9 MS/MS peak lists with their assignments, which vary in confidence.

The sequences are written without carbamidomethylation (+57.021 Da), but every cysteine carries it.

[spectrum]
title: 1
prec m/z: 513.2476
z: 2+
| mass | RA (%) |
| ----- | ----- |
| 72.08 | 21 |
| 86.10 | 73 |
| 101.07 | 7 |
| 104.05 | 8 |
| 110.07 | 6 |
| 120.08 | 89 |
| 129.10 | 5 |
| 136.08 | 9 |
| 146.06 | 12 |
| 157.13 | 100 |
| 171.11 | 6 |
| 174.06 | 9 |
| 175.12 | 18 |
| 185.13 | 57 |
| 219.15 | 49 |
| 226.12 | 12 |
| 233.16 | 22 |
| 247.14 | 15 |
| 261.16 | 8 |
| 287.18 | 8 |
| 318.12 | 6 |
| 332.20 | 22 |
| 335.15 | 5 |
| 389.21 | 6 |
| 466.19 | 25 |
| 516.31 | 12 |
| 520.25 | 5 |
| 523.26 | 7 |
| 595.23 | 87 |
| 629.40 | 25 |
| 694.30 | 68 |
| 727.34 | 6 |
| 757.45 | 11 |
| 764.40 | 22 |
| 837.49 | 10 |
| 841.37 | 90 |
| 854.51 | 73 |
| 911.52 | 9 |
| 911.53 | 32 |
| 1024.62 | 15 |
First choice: ALFVEMCR
Assignment confidence: 0.99
Peak labels:
72.08  immonium V
86.10  immonium L/I
104.05  immonium M
120.08  immonium F
157.13  a2
175.12  y1
185.13  b2
219.15  internal FV-CO
233.16  internal LF-CO
247.14  internal FV
261.16  internal LF
318.12  y2-NH3
332.20  b3
335.15  y2
466.19  y3
595.23  y4
694.30  y5
841.37  y6

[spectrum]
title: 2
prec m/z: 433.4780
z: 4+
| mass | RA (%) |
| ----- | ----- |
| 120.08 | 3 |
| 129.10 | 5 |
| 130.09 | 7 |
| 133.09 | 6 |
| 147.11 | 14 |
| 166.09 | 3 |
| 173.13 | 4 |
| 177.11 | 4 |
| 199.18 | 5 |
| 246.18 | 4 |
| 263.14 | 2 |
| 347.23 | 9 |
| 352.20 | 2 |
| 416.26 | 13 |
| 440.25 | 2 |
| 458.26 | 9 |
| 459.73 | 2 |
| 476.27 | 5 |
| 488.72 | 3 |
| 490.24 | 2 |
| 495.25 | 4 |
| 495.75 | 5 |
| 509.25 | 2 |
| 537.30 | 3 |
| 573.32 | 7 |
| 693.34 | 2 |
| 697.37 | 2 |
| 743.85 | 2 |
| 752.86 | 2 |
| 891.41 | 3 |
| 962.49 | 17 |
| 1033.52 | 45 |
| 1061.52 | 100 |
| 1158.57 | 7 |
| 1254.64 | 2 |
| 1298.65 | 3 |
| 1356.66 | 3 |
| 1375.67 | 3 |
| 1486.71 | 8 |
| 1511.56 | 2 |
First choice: IIEEGPITVAPPETVK, carrying a calcium ion in place of two protons (+37.947 Da) at an undetermined site
Assignment confidence: 0.90
Peak labels:
129.10  y1-H2O
130.09  y1-NH3
147.11  y1
199.18  a2
246.18  y2
347.23  y3
458.26  y4-H2O
476.27  y4
573.32  y5
743.85  y14-H2O^2
752.86  y14^2
891.41  b8
1033.52  a10
1061.52  b10
1158.57  b11
1375.67  y13
1486.71  y14-H2O

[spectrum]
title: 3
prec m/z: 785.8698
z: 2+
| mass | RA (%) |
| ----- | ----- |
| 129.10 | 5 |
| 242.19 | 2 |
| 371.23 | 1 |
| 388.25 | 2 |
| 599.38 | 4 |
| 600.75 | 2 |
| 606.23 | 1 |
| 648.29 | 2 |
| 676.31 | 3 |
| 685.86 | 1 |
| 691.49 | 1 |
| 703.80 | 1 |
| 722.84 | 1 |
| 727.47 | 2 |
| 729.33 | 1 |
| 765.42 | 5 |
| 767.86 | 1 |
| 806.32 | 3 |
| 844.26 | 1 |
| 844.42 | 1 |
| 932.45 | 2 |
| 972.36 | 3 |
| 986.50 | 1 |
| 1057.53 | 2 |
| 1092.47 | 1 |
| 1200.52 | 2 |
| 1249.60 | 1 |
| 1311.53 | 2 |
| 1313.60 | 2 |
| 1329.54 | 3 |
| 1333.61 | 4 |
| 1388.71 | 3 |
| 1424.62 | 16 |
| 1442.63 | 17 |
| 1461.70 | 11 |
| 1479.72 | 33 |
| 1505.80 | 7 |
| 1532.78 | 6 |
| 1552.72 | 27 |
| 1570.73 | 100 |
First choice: LKECCDKPLLEK plus a potassium ion in place of a proton (+37.956 Da), site not determined
Assignment confidence: 0.40
Peak labels:
129.10  y1-H2O
242.19  b2
371.23  b3
599.38  y5
600.75  y9^2
648.29  b10^2
703.80  b11-H2O^2
727.47  y6
729.33  y11^2
844.26  b6
972.36  b7
1200.52  y9
1311.53  y10-H2O
1329.54  y10
1424.62  b11
1570.73  p

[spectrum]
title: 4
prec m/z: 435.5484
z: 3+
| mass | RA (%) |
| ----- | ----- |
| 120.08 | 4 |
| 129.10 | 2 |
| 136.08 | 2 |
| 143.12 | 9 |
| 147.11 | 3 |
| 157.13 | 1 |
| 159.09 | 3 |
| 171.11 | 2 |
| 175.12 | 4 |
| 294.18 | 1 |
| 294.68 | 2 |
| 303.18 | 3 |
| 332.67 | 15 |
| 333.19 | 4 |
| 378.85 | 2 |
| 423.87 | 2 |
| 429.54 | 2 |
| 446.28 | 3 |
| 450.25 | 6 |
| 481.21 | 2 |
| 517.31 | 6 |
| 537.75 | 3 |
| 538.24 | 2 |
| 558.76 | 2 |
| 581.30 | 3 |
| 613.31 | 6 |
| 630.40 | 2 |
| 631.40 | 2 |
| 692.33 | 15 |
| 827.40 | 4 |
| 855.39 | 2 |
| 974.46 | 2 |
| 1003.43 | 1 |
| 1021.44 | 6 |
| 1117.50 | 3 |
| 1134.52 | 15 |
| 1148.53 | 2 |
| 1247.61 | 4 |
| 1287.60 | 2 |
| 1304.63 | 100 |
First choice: GLLALGEYFQR and a calcium ion in place of two protons (+37.947 Da), position not fixed by the fragments
Assignment confidence: 0.90
Peak labels:
120.08  immonium F
136.08  immonium Y
143.12  a2
171.11  b2
175.12  y1
303.18  y2
378.85  y9^3
429.54  p-H2O^3
450.25  y3
558.76  y9-H2O^2
613.31  y4
692.33  b7
827.40  a8
855.39  b8
1003.43  y8-H2O
1021.44  y8
1117.50  y9-NH3
1134.52  y9
1247.61  y10
1304.63  p

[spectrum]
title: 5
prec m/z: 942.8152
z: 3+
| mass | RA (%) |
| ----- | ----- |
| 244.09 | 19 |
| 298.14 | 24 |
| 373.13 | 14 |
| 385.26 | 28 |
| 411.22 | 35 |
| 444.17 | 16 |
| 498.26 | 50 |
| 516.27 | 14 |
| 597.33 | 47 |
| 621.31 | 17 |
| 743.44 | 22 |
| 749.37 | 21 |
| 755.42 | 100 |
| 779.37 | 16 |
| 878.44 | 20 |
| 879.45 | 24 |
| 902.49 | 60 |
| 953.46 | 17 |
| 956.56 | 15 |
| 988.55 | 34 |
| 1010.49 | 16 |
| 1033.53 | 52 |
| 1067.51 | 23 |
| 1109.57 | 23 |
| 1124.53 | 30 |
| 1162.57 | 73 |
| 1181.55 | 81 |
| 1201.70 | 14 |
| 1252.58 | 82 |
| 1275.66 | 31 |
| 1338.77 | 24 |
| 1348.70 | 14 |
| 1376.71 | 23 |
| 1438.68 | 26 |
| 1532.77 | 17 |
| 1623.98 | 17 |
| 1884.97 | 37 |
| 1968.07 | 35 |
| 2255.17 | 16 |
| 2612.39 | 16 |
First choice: NEEAKPPLLGGGGGATTLEMFPSWPIR at M+1
Assignment confidence: 0.90
Peak labels:
244.09  b2
373.13  b3
385.26  y3
444.17  b4
755.42  y6
879.45  b8
902.49  y7
953.46  b20-H2O^2
1033.53  y8
1162.57  y9
1275.66  y10
1348.70  b15
1376.71  y11
1532.77  b17-H2O

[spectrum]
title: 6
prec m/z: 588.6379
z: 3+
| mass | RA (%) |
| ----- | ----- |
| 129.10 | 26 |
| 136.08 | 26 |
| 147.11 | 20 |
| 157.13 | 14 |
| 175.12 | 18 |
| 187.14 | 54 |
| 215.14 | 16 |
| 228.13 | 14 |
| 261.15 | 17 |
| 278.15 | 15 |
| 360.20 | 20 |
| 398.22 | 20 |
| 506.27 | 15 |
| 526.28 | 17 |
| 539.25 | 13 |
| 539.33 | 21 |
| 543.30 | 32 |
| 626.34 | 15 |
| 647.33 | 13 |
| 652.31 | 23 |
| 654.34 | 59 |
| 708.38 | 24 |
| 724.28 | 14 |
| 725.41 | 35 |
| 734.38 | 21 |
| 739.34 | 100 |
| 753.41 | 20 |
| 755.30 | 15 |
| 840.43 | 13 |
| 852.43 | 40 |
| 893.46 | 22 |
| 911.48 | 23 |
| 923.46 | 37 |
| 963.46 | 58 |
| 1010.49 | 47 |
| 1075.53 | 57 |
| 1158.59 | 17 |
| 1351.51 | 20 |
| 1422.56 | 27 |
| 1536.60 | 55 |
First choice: FLHQQVSALSNPYMK at M+1
Assignment confidence: 0.99
Peak labels:
129.10  y1-H2O
136.08  immonium Y
147.11  y1
228.13  internal QV
278.15  y2
398.22  b3
526.28  b4
626.34  a5
652.31  y5
654.34  b5
725.41  a6
739.34  y6
753.41  b6
840.43  b7
852.43  y7
893.46  b8-H2O
911.48  b8
923.46  y8
1010.49  y9

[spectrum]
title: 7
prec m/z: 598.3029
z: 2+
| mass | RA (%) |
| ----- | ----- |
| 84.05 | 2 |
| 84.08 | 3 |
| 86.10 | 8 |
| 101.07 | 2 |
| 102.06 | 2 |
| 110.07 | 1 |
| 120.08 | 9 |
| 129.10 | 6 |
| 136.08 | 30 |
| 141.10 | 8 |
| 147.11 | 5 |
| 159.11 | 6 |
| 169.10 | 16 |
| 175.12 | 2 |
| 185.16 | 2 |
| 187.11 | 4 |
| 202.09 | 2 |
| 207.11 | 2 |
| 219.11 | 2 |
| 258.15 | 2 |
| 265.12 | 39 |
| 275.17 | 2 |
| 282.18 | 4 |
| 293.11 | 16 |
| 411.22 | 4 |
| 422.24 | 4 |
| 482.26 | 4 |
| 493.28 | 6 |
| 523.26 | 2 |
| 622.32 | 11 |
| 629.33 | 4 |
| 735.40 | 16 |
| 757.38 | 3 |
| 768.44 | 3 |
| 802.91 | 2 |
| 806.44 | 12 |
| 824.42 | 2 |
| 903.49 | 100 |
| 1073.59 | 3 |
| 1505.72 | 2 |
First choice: YEPAIEAFQK
Assignment confidence: 0.99
Peak labels:
84.05  immonium E-H2O
84.08  immonium K-NH3
86.10  immonium L/I
101.07  immonium Q
102.06  immonium E
120.08  immonium F
129.10  y1-H2O
136.08  immonium Y
141.10  internal PA-CO
147.11  y1
169.10  internal PA
219.11  internal AF
258.15  y2-NH3
265.12  a2
275.17  y2
282.18  internal PAI
293.11  b2
411.22  internal EPAI
422.24  y3
482.26  internal PAIEA
493.28  y4
622.32  y5
629.33  internal PAIEAF
735.40  y6
806.44  y7
903.49  y8

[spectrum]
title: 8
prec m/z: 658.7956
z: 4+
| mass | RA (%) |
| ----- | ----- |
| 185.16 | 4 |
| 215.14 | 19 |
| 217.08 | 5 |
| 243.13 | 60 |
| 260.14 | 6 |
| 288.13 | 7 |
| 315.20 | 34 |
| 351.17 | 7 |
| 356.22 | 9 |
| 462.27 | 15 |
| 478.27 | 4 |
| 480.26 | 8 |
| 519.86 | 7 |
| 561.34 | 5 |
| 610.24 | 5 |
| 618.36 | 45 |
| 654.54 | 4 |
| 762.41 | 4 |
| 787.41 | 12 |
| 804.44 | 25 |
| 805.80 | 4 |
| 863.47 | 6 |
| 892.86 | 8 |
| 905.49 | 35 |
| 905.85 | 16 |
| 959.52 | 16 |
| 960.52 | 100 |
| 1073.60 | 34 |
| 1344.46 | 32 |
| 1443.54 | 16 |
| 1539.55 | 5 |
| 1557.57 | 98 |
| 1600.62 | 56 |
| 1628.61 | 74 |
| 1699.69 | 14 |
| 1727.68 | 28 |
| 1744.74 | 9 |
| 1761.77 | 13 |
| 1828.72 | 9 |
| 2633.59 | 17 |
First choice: SENWVSNTGESDVNAVTWGVFPAK, carrying a calcium ion in place of two protons (+37.947 Da) at an undetermined site
Assignment confidence: 0.40
Peak labels:
217.08  b2
260.14  internal TW-CO
288.13  internal TW
315.20  y3
462.27  y4
561.34  y5
618.36  y6
654.54  p-NH3^4
787.41  y7-NH3
804.44  y7
905.49  y8
1344.46  b12
1443.54  b13
1539.55  b14-H2O
1557.57  b14
1600.62  a15
1628.61  b15
1699.69  a16
1727.68  b16
1828.72  b17

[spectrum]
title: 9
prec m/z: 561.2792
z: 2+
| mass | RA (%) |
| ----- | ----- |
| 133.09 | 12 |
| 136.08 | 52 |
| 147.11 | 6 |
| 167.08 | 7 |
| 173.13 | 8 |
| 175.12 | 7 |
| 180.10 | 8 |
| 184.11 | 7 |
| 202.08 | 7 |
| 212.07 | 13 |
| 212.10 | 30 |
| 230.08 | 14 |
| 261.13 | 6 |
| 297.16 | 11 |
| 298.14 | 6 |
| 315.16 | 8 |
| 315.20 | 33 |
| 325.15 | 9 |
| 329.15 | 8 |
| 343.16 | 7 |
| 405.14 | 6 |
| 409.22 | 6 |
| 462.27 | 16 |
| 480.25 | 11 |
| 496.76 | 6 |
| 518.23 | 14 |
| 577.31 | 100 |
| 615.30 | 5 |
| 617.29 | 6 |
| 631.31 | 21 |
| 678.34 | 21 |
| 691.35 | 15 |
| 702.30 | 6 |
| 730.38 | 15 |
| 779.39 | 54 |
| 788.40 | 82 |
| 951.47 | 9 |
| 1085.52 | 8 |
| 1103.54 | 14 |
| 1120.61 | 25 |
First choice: (fo)-NSLTTDFPAK
Assignment confidence: 0.75
Not ruled out: NS(fo)LTTDFPAK - 0.15
Peak labels, assuming the first:
147.11  y1
202.08  a2
212.07  b2-H2O
230.08  b2
315.16  a3
315.20  y3
325.15  b3-H2O
343.16  b3
462.27  y4
678.34  y6
779.39  y7

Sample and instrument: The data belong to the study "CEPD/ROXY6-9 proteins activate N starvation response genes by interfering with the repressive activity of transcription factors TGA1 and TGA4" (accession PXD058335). The material is from Arabidopsis thaliana. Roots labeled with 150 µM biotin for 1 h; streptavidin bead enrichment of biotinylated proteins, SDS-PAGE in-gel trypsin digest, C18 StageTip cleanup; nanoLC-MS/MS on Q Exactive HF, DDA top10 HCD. Digested with trypsin. Spectrometer: Q Exactive HF. Fragment m/z values are singly charged equivalents where a charge could be assigned, and as recorded otherwise.